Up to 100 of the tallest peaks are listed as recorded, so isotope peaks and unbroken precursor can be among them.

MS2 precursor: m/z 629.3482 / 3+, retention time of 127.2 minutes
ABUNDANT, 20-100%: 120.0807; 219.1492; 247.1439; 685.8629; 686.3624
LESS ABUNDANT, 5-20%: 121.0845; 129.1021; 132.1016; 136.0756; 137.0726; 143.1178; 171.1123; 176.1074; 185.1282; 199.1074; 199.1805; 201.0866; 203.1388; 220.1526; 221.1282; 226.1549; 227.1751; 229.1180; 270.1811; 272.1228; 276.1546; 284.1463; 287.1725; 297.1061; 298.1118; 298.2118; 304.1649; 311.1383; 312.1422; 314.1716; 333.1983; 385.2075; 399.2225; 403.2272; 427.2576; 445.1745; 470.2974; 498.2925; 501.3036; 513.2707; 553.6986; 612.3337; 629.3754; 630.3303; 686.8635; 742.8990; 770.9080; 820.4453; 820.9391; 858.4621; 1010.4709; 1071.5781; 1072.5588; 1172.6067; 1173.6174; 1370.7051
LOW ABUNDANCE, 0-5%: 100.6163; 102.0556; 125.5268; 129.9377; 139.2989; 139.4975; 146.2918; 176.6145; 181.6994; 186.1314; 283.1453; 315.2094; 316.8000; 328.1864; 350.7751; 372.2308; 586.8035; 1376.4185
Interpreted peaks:
276.1546: y2 +KE
501.3036: y4 +PK
858.4621: y7 +VEE
1071.5781: y10 +GGV
1172.6067: y11 +T
586.8035: y11^2+
1370.7051: y13 +PT
685.8629: y13^2+
770.9080: y15^2+ +GL
820.4453: y16^2+ +V
247.1439: b2 +VF
403.2272: b4 +VG
612.3337: y5-H2O
219.1492: a2
143.1178: int GL-CO
171.1123: int GL
199.1074: int PT
226.1549: int PK
229.1180: int VE
270.1811: int VGL
304.1649: int FVG
328.1864: int VVE
385.2075: int GVVE
102.0556: Imm-E
120.0807: Imm-F
121.0845: Imm-F iso1
220.1526: a2 iso1
686.3624: y13^2+ iso1
686.8635: y13^2+ iso2
1173.6174: y11 iso1
Assignment: VFVGLPTTGGVVEEPKKE - 0.99
Mods: none
Molecular formula: C86H140N20O27
Mass error: +1.6 ppm
Matched intensity: 58%
Bond coverage: 9 of 17
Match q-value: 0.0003
Organism: Physcomitrium patens
Order not fixed by the main ion series: V1-F2, P6-T7, G9-V11, V12-E14, P15-K16, K17-E18

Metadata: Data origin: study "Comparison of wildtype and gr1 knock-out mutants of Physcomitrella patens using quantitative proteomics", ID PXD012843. Taxonomy: Physcomitrium patens. Proteins were proteolysed with trypsin. The spectra come from Q Exactive, and fragmentation was by HCD.